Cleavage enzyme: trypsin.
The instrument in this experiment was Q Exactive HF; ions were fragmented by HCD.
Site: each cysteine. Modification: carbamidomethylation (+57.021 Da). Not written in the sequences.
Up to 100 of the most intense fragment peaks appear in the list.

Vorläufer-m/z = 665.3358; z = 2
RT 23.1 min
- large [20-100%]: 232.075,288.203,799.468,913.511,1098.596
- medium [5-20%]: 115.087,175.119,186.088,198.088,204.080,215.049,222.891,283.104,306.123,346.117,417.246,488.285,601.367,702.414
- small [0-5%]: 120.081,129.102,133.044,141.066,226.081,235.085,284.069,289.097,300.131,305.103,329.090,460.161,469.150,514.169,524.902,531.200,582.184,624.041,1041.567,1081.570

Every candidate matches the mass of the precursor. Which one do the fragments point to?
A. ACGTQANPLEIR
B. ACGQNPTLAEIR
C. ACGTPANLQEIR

B, which is ACGQNPTLAEIR.

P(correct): 99%
Marked peaks: y7 at 799.468 | y8 at 913.511 | b2 at 232.075 | y10 at 1098.596 | y2 at 288.203 | y4 at 488.285 | internal CGQ at 346.117 | a2 at 204.080 | y1 at 175.119 | y5 at 601.367 | y6 at 702.414 | y3 at 417.246 | internal GQ at 186.088 | b3 at 289.097 | b5-NH3 at 514.169 | internal GQN at 300.131 | y9 at 1041.567 | internal CGQN at 460.161 | b5 at 531.200 | y10-NH3 at 1081.570 | imm. C(cam) at 133.044